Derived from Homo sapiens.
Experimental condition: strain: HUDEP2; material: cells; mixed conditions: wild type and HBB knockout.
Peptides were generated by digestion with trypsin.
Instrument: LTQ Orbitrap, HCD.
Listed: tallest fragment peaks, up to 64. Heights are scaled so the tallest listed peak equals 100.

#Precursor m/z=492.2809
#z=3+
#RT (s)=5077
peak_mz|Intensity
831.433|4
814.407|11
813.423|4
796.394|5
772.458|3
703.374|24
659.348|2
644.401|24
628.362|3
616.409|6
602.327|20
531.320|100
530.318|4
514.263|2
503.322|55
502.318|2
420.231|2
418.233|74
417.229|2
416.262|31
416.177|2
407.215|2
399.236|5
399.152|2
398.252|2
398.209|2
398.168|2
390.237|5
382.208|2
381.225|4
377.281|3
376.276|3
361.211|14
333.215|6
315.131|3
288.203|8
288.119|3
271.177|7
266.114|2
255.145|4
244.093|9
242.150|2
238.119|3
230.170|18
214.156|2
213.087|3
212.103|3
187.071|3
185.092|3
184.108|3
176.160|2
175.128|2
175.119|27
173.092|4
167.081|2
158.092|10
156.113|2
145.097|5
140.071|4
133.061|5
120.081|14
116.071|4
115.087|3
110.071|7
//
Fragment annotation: 175.119: y1 +R, 288.203: y2 +L, 416.262: y3 +Q, 602.327: y5 +AD, 703.374: y6 +T, 831.433: y7 +Q, 361.211: b1 +[TMT6plex]-M, 418.233: b2 +G, 531.320: b3 +L, 644.401: b4 +I, 772.458: b5 +Q, 158.092: y1-NH3, 271.177: y2-NH3, 398.252: y3-H2O, 399.236: y3-NH3, 514.263: y4-NH3, 813.423: y7-H2O, 814.407: y7-NH3, 407.215: y7-H2O++, 333.215: a1, 390.237: a2, 503.322: a3, 616.409: a4, 145.097: internal TA-CO, 173.092: internal TA, 187.071: internal AD, 214.156: internal IQ-CO, 242.150: internal IQ, 244.093: internal DQ, 288.119: internal TAD, 315.131: internal ADQ, 416.177: internal QTAD, 230.170: intact tag
First choice: [TMT6plex]-MGLIQTADQLR - confident
Elemental formula: C60[13C]4H112N17[15N]O19S
Matched intensity: 83%
Precursor neutral mass: 1473.821 Da
Residues whose order the peaks leave open: A7-D8